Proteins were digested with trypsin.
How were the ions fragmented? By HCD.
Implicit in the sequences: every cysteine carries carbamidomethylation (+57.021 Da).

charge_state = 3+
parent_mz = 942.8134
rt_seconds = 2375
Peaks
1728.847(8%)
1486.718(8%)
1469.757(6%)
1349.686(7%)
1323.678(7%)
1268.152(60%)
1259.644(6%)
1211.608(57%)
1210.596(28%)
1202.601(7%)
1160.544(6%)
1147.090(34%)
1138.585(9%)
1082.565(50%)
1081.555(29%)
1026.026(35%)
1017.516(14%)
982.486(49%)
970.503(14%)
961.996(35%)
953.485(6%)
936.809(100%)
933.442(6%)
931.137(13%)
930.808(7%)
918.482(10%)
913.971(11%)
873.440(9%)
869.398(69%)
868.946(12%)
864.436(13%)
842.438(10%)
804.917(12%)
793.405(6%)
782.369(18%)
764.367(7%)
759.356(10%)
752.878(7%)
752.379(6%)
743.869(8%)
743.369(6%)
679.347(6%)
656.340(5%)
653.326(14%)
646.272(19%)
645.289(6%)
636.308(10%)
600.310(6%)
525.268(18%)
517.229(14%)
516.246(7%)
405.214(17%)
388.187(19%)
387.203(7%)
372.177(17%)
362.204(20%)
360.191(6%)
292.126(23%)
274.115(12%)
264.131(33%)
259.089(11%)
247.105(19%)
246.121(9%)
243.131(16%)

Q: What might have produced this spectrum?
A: QYLEELQSVQRELEVLSEQYSQK (prob. 0.99)

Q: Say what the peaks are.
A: 936.809 parent-H2O³⁺, 869.398 y7, 1268.152 y21²⁺, 1211.608 y20²⁺, 1082.565 y18²⁺, 982.486 y8, 1026.026 y17²⁺, 961.996 y16²⁺, 1147.090 y19²⁺, 264.131 a2, 1081.555 y9, 1210.596 y10, 292.126 b2, 362.204 y3, 388.187 b3-NH3, 646.272 b5-NH3, 782.369 y6, 525.268 y4, 405.214 b3, 372.177 internal LEE, 517.229 b4-NH3, 1017.516 y17-NH3²⁺, 653.326 y5, 970.503 b16-H2O²⁺, 864.436 b14-H2O²⁺, 868.946 y14²⁺, 804.917 y13²⁺, 913.971 b15-H2O²⁺, 759.356 b6-NH3, 918.482 y15²⁺, 1138.585 y19-NH3²⁺, 873.440 b14²⁺, 743.869 b12-NH3²⁺, 1486.718 b12-NH3, 1728.847 b14-NH3, 387.203 b3-H2O, 1202.601 y20-H2O²⁺, 516.246 b4-H2O, 1349.686 y22²⁺, 1323.678 y11, 752.878 b12²⁺ isotope, 752.379 b12²⁺, 953.485 y16-NH3²⁺, 1259.644 y21-NH3²⁺, 645.289 b5-H2O, 743.369 b12-H2O²⁺, 679.347 b11-NH3²⁺

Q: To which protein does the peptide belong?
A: Myosin phosphatase Rho-interacting protein (MPRIP, Q6WCQ1), residues 808 to 830.

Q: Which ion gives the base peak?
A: The m/z 936.809 peak is parent-H2O³⁺, meaning the whole peptide after loss of water.

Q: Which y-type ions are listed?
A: y3, y4, y5, y6, y7, y8, y9, y10, y11, y13, y14, y15, y16, y17, y18, y19, y20, y21 and y22.